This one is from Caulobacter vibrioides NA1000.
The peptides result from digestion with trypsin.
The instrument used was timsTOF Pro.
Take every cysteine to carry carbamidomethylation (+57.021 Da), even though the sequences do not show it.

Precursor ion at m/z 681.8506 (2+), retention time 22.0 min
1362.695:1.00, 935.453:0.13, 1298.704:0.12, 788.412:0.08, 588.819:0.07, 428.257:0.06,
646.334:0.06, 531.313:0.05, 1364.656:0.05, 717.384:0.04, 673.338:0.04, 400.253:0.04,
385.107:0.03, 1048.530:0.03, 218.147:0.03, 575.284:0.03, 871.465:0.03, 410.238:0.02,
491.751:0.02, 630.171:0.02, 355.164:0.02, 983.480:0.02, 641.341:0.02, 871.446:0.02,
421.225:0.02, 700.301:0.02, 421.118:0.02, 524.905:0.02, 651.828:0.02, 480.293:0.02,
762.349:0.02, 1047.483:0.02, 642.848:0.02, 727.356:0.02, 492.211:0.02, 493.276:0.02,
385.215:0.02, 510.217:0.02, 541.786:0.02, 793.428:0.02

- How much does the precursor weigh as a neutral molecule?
  Result 1361.687 Da; calc: (m/z − 1.00728) × 2.

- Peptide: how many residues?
  13 amino acid residues.

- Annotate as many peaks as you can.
  p = 1362.695, y_9 = 935.453, y_8 = 788.412, y_11(2+) = 588.819, b_4 = 428.257, b_6 = 646.334, y_5 = 531.313, y_7 = 717.384, p-NH3(2+) = 673.338, a_4 = 400.253, y_10 = 1048.530, y_2 = 218.147, b_5 = 575.284, b_4-H2O = 410.238, y_9-CH4SO = 871.446

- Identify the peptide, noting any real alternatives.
  ADKLM(+15.99)AADDVVAK (confidence 99%)

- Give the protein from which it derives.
  Biotin synthase (bioB, B8H640), residues 77 to 89.

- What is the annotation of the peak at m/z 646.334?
  Identity of m/z 646.334: b_6 - the first 6 residues (ADKLMA), charge 1+.

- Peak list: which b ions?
  b4, b5 and b6.